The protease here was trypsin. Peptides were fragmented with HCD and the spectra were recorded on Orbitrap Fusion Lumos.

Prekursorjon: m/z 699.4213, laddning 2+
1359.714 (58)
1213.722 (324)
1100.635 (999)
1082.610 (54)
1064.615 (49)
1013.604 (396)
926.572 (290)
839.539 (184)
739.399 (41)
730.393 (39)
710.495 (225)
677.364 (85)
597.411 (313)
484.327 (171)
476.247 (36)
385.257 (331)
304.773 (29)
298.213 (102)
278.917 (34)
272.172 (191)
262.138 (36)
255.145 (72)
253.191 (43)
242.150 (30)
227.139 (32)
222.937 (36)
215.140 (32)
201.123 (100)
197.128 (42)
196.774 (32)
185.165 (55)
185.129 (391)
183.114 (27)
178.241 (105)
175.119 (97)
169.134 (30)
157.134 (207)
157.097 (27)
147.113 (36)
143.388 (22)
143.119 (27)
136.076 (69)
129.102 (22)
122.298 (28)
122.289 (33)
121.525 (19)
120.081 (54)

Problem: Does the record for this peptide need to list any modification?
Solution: The answer is no.

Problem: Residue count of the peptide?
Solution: Its length is 13 residues.

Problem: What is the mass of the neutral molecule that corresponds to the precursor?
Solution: 1396.828 Da, the result of (m/z minus 1.00728) times 2.

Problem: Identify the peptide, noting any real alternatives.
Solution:
* ALLSSSEILVLPR [high]

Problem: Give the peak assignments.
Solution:
1100.635,y10
185.129,b2
385.257,y3
1213.722,y11
597.411,y5
926.572,y8
710.495,y6
157.134,a2
272.172,y2
839.539,y7
484.327,y4
298.213,b3
201.123,int. LS
175.119,y1
255.145,y2-NH3
183.114,int. LS-H2O

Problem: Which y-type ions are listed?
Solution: y1, y2, y3, y4, y5, y6, y7, y8, y10 and y11.

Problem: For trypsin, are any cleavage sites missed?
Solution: None were missed.

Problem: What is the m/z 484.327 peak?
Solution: Peak at m/z 484.327, assigned y4: the last 4 residues (VLPR), charge 1+.

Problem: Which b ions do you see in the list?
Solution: b2 and b3.